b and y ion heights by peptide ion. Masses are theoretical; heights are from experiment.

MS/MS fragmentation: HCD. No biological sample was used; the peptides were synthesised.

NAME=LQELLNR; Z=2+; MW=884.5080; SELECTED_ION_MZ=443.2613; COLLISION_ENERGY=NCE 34
mass/charge abundance label
175.119 40 y1
242.150 27 b2
289.162 12 y2
371.193 9 b3
402.246 20 y3
515.330 30 y4
644.373 100 y5
772.431 19 y6

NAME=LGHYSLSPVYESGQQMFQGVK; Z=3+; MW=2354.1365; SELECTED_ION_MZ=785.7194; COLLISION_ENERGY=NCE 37
mass/charge abundance label
147.113 100 y1
171.113 22 b2
216.134 10 y4^2+
246.181 15 y2
303.203 44 y3
308.172 43 b3
419.218 16 y7^2+
428.222 25 b8^2+
431.261 32 y4
471.235 28 b4
477.756 11 b9^2+
558.267 25 b5
578.330 68 y5
671.351 34 b6
709.370 44 y6
758.383 77 b7
837.429 27 y7
954.504 42 b9
1022.509 24 y9
1109.541 38 y10
1238.583 12 y11

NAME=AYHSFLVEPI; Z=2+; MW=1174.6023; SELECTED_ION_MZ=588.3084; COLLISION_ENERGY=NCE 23
mass/charge abundance label
132.102 5 y1
229.155 100 y2
358.197 5 y3
372.167 2 b3
409.713 1 b7^2+
457.266 1 y4
459.199 2 b4
474.235 3 b8^2+
522.761 6 b9^2+
606.267 4 b5
719.351 12 b6
818.420 23 b7
947.462 80 b8

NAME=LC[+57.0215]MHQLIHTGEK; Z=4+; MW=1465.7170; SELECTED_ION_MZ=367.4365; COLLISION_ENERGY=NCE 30
mass/charge abundance label
147.113 51 y1
217.616 2 y4^2+
271.614 1 b4^2+
274.122 14 b2
276.155 10 y2
286.145 41 y5^2+
333.177 49 y3
335.644 8 b5^2+
342.687 6 y6^2+
354.861 20 y9^3+
392.186 1 b6^2+
398.541 10 y10^3+
399.229 4 y7^2+
434.225 100 y4
440.878 4 b11^3+
451.885 27 y11^3+
463.259 5 y8^2+
517.257 2 b8^2+
531.788 44 y9^2+
542.221 4 b4
571.283 68 y5
597.308 3 y10^2+
670.280 64 b5
684.367 22 y6
783.364 34 b6
797.452 21 y7
896.448 1 b7
925.510 12 y8

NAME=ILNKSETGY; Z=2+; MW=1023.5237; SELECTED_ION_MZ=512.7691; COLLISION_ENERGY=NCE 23
mass/charge abundance label
182.081 53 y1
227.175 32 b2
239.103 19 y2
340.150 4 y3
422.232 54 b8^2+
684.320 10 y6
685.388 4 b6
786.436 12 b7
798.363 100 y7
843.457 26 b8
911.447 33 y8